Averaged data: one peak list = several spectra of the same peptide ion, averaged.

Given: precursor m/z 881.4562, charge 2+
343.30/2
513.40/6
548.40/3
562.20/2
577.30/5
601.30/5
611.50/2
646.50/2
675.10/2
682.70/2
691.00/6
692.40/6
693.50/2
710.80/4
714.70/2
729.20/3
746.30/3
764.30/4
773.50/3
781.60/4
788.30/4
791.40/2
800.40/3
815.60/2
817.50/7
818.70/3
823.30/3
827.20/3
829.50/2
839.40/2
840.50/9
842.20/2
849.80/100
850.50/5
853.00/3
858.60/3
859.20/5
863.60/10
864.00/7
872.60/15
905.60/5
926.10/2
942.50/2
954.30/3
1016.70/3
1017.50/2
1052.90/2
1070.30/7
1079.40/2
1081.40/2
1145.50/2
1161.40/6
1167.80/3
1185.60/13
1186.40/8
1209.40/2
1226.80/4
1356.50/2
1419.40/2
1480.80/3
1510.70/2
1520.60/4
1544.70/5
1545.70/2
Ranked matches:
1) KLTEEQQNVDM[Oxidation]LVAK, 0.99
Modified residues: oxidation on M11
Share of listed intensity explained: 29%
Cleavages seen: 10 of 14
Protein's organism: Schizosaccharomyces pombe
Order not shown by the fragments: M11-V13, A14-K15
Interpreted peaks: 343.30: b(3), 577.30: y(5), 601.30: b(5), 692.40: y(6), 693.50: y(6) isotope, 729.20: b(6), 791.40: y(7), 817.50: y(14)++, 839.40: b(7)-H2O, 840.50: b(7)-NH3, 872.60: precursor-H2O++, 905.60: y(8), 954.30: b(8)-NH3, 1185.60: b(10), 1186.40: b(10) isotope, 1520.60: y(13), 1544.70: b(13), 1545.70: b(13) isotope

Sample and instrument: Taxonomy: Schizosaccharomyces pombe. The peptide ions were fragmented by CID. The fragment scans are low resolution (about ±0.5 m/z).